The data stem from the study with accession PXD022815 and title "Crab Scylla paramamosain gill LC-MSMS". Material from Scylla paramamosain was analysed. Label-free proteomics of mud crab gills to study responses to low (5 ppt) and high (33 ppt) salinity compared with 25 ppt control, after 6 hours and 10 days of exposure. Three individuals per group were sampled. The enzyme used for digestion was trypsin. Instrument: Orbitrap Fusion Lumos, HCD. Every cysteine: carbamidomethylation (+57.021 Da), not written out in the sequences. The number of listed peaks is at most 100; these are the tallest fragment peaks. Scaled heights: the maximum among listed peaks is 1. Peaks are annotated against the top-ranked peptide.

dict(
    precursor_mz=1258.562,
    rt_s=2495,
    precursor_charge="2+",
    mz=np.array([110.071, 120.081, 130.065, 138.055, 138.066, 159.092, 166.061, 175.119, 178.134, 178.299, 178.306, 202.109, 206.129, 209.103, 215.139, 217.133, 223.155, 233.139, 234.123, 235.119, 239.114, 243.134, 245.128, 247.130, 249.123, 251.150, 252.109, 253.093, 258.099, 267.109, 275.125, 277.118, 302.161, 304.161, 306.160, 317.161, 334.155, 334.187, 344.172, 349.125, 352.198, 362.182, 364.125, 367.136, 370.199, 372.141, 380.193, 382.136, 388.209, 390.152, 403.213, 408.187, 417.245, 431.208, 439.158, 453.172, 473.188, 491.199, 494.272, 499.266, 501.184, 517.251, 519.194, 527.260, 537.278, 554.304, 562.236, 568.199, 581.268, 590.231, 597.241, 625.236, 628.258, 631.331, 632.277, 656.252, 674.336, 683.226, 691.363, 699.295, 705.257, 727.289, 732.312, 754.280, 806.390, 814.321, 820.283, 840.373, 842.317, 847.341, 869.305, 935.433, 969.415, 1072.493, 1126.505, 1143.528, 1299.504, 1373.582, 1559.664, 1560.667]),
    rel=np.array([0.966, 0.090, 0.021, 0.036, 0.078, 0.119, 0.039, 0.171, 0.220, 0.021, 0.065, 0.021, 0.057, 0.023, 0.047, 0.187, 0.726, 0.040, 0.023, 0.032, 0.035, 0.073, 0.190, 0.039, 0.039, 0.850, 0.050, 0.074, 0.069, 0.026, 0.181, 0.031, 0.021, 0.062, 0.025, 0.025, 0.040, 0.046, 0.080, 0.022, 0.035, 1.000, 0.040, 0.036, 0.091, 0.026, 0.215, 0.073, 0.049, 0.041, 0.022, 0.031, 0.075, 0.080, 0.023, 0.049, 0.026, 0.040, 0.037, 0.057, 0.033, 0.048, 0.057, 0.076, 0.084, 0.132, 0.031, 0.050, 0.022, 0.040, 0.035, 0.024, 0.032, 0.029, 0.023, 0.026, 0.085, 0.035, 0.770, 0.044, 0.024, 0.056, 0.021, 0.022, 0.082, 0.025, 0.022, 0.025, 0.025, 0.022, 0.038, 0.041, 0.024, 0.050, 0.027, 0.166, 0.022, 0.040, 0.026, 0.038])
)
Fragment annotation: 175.119 y1, 304.161 y2, 417.245 y3, 554.304 y4, 691.363 y5, 806.390 y6, 935.433 y7, 1072.493 y8, 1559.664 y12, 251.150 b2, 380.193 b3, 527.260 b4, 1373.582 b10, 537.278 y4-NH3, 674.336 y5-NH3, 1126.505 y9-NH3, 233.139 b2-H2O, 362.182 b3-H2O, 223.155 a2, 352.198 a3, 499.266 a4, 209.103 internal-AH, 215.139 internal-LE-CO, 217.133 internal-FP-CO, 239.114 internal-HE-CO, 243.134 internal-LE, 245.128 internal-FP, 247.130 internal-HH-CO, 249.123 internal-EF-CO, 253.093 internal-DH, 267.109 internal-HE, 275.125 internal-HH, 277.118 internal-EF, 306.160 internal-FW-CO, 334.155 internal-FW, 364.125 internal-HED-H2O, 382.136 internal-HED, 388.209 internal-HHI, 390.152 internal-DHH, 431.208 internal-PFW, 439.158 internal-DDAH, 453.172 internal-DAHE, 517.251 internal-HHIE, 519.194 internal-HEDH, 732.312 internal-PFWWD, 847.341 internal-PFWWDD, 110.071 Imm-H, 120.081 Imm-F, 159.092 Imm-W, 1560.667 y12 iso1
Peptide call: HLEFPFWWDDAHEDHHIER
Certainty: very high, 99%
Formula: C117H150N32O32; Intensity explained: 78%; Bond coverage: 13 of 18; Cleavage: one end was not made by the enzyme; Order not shown by the fragments: H1-L2, P5-W7, W8-D10